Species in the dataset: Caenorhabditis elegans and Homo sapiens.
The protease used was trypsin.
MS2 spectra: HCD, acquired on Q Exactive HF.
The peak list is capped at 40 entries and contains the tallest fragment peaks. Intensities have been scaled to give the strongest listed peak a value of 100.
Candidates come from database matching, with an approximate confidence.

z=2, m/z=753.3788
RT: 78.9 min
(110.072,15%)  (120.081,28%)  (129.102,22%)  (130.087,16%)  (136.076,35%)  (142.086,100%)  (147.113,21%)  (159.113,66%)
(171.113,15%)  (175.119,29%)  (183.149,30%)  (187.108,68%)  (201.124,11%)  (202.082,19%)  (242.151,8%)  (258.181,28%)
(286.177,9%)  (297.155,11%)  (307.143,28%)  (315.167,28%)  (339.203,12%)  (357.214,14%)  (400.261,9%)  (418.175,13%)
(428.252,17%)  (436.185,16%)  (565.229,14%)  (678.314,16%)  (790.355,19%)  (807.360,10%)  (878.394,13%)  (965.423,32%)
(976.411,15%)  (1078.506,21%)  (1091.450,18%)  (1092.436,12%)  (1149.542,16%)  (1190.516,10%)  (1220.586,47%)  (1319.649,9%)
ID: K(cm)VAALSAELEEC(cam)K [75%]
Precursor neutral mass: 1504.743 Da
Fragment matches:
129.102	y_1-H2O+
130.087	y_1-NH3+
147.113	y_1+
159.113	a_1+
171.113	internal VA
201.124	internal LS
242.151	internal VAA
258.181	a_2+
286.177	b_2+
307.143	y_2+
339.203	b_3-H2O+
357.214	b_3+
418.175	y_3-H2O+
428.252	b_4+
436.185	y_3+
565.229	y_4+
678.314	y_5+
807.360	y_6+
878.394	y_7+
965.423	y_8+
1078.506	y_9+
1149.542	y_10+
1220.586	y_11+
1319.649	y_12+